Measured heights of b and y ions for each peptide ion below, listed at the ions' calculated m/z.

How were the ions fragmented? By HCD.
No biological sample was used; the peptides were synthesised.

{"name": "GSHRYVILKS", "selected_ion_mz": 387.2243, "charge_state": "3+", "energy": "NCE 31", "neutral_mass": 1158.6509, "ions": [
  {"mass": 106.050, "ab": 720, "label": "y1"},
  {"mass": 145.061, "ab": 150, "label": "b2"},
  {"mass": 219.614, "ab": 170, "label": "b4^2+"},
  {"mass": 234.145, "ab": 380, "label": "y2"},
  {"mass": 282.120, "ab": 60, "label": "b3"},
  {"mass": 301.146, "ab": 400, "label": "b5^2+"},
  {"mass": 347.229, "ab": 110, "label": "y3"},
  {"mass": 350.680, "ab": 1000, "label": "b6^2+"},
  {"mass": 407.222, "ab": 290, "label": "b7^2+"},
  {"mass": 438.221, "ab": 250, "label": "b4"},
  {"mass": 439.777, "ab": 50, "label": "y7^2+"},
  {"mass": 460.313, "ab": 70, "label": "y4"},
  {"mass": 463.764, "ab": 40, "label": "b8^2+"},
  {"mass": 508.306, "ab": 80, "label": "y8^2+"},
  {"mass": 601.284, "ab": 330, "label": "b5"},
  {"mass": 700.353, "ab": 840, "label": "b6"},
  {"mass": 813.437, "ab": 620, "label": "b7"},
  {"mass": 926.521, "ab": 90, "label": "b8"}
]}

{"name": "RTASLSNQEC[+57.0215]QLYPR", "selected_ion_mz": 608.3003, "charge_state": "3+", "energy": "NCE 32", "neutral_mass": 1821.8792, "ions": [
  {"mass": 175.119, "ab": 190, "label": "y1"},
  {"mass": 258.156, "ab": 20, "label": "b2"},
  {"mass": 272.172, "ab": 1000, "label": "y2"},
  {"mass": 308.674, "ab": 40, "label": "b6^2+"},
  {"mass": 329.193, "ab": 70, "label": "b3"},
  {"mass": 365.696, "ab": 80, "label": "b7^2+"},
  {"mass": 416.225, "ab": 220, "label": "b4"},
  {"mass": 418.708, "ab": 70, "label": "y6^2+"},
  {"mass": 429.725, "ab": 130, "label": "b8^2+"},
  {"mass": 435.235, "ab": 630, "label": "y3"},
  {"mass": 494.246, "ab": 120, "label": "b9^2+"},
  {"mass": 529.309, "ab": 510, "label": "b5"},
  {"mass": 548.319, "ab": 370, "label": "y4"},
  {"mass": 574.262, "ab": 30, "label": "b10^2+"},
  {"mass": 616.341, "ab": 350, "label": "b6"},
  {"mass": 638.291, "ab": 30, "label": "b11^2+"},
  {"mass": 676.378, "ab": 300, "label": "y5"},
  {"mass": 694.833, "ab": 60, "label": "b12^2+"},
  {"mass": 730.384, "ab": 300, "label": "b7"},
  {"mass": 836.408, "ab": 660, "label": "y6"},
  {"mass": 858.443, "ab": 190, "label": "b8"},
  {"mass": 965.451, "ab": 290, "label": "y7"},
  {"mass": 987.485, "ab": 210, "label": "b9"},
  {"mass": 1093.510, "ab": 50, "label": "y8"},
  {"mass": 1147.516, "ab": 40, "label": "b10"},
  {"mass": 1207.552, "ab": 20, "label": "y9"},
  {"mass": 1275.575, "ab": 60, "label": "b11"},
  {"mass": 1388.659, "ab": 20, "label": "b12"}
]}

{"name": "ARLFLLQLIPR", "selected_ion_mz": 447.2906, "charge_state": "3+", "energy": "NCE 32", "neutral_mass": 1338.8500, "ions": [
  {"mass": 175.119, "ab": 150, "label": "y1"},
  {"mass": 228.146, "ab": 40, "label": "b2"},
  {"mass": 272.172, "ab": 440, "label": "y2"},
  {"mass": 301.195, "ab": 20, "label": "b5^2+"},
  {"mass": 341.230, "ab": 40, "label": "b3"},
  {"mass": 357.737, "ab": 20, "label": "b6^2+"},
  {"mass": 385.256, "ab": 310, "label": "y3"},
  {"mass": 488.298, "ab": 370, "label": "b4"},
  {"mass": 498.340, "ab": 750, "label": "y4"},
  {"mass": 601.382, "ab": 1000, "label": "b5"},
  {"mass": 626.398, "ab": 540, "label": "y5"},
  {"mass": 714.466, "ab": 330, "label": "b6"},
  {"mass": 739.482, "ab": 60, "label": "y6"},
  {"mass": 842.525, "ab": 170, "label": "b7"},
  {"mass": 955.609, "ab": 30, "label": "b8"}
]}

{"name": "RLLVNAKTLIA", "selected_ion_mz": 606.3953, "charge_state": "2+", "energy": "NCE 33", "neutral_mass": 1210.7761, "ions": [
  {"mass": 203.139, "ab": 300, "label": "y2"},
  {"mass": 270.192, "ab": 40, "label": "b2"},
  {"mass": 298.698, "ab": 20, "label": "b5^2+"},
  {"mass": 316.223, "ab": 30, "label": "y3"},
  {"mass": 334.216, "ab": 20, "label": "b6^2+"},
  {"mass": 383.277, "ab": 130, "label": "b3"},
  {"mass": 398.264, "ab": 110, "label": "b7^2+"},
  {"mass": 417.271, "ab": 20, "label": "y4"},
  {"mass": 448.787, "ab": 910, "label": "b8^2+"},
  {"mass": 482.345, "ab": 360, "label": "b4"},
  {"mass": 505.329, "ab": 1000, "label": "b9^2+"},
  {"mass": 545.366, "ab": 20, "label": "y5"},
  {"mass": 561.872, "ab": 360, "label": "b10^2+"},
  {"mass": 596.388, "ab": 250, "label": "b5"},
  {"mass": 667.425, "ab": 560, "label": "b6"},
  {"mass": 795.520, "ab": 670, "label": "b7"},
  {"mass": 896.568, "ab": 130, "label": "b8"},
  {"mass": 1009.652, "ab": 130, "label": "b9"}
]}

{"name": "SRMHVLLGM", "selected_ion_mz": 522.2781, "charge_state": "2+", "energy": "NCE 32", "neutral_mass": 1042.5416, "ions": [
  {"mass": 150.058, "ab": 320, "label": "y1"},
  {"mass": 207.080, "ab": 340, "label": "y2"},
  {"mass": 244.140, "ab": 50, "label": "b2"},
  {"mass": 256.624, "ab": 230, "label": "b4^2+"},
  {"mass": 306.158, "ab": 940, "label": "b5^2+"},
  {"mass": 320.164, "ab": 150, "label": "y3"},
  {"mass": 362.700, "ab": 820, "label": "b6^2+"},
  {"mass": 375.181, "ab": 20, "label": "b3"},
  {"mass": 419.242, "ab": 200, "label": "b7^2+"},
  {"mass": 433.248, "ab": 30, "label": "y4"},
  {"mass": 447.753, "ab": 150, "label": "b8^2+"},
  {"mass": 512.240, "ab": 1000, "label": "b4"},
  {"mass": 611.308, "ab": 920, "label": "b5"},
  {"mass": 724.392, "ab": 840, "label": "b6"},
  {"mass": 837.476, "ab": 130, "label": "b7"},
  {"mass": 894.498, "ab": 100, "label": "b8"}
]}